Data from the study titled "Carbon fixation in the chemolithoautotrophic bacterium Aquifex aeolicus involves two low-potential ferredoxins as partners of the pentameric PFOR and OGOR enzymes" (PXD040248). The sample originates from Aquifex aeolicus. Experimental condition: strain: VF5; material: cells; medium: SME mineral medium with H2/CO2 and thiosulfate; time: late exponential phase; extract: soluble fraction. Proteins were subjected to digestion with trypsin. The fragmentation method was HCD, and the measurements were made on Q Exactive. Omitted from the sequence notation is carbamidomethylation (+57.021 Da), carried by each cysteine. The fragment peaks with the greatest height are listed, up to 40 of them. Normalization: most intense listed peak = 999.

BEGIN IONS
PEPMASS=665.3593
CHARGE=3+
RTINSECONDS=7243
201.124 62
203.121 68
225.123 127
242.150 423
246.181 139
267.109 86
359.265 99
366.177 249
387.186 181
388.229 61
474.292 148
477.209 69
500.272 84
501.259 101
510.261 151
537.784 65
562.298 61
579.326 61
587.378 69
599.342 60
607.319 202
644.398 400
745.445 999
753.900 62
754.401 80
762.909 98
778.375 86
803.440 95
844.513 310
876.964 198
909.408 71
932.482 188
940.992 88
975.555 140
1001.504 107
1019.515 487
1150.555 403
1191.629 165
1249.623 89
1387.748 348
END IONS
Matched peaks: 246.181 -> y2, 359.265 -> y3, 474.292 -> y4, 587.378 -> y5, 644.398 -> y6, 745.445 -> y7, 844.513 -> y8, 975.555 -> y9, 1191.629 -> y11, 1387.748 -> y13, 762.909 -> y14²⁺, 876.964 -> y16²⁺, 940.992 -> y17²⁺, 242.150 -> b2, 607.319 -> b5, 803.440 -> b7, 1019.515 -> b9, 510.261 -> b9²⁺, 1150.555 -> b10, 1249.623 -> b11, 753.900 -> y14-H2O²⁺, 754.401 -> y14-NH3²⁺, 932.482 -> y17-NH3²⁺, 225.123 -> b2-NH3, 1001.504 -> b9-H2O, 501.259 -> b9-H2O²⁺, 579.326 -> a5, 201.124 -> int(VT), 267.109 -> int(EH), 366.177 -> int(VEH), 387.186 -> int(TGID)
Assignment: IQVEHPVSEMVTGIDIVK
Probability: 99%
Modifications: none; Chemical formula: C88H148N22O28S; Calculated mass: 1993.0554 Da; Share of listed intensity explained: 91%; Cleavages seen: 13 of 17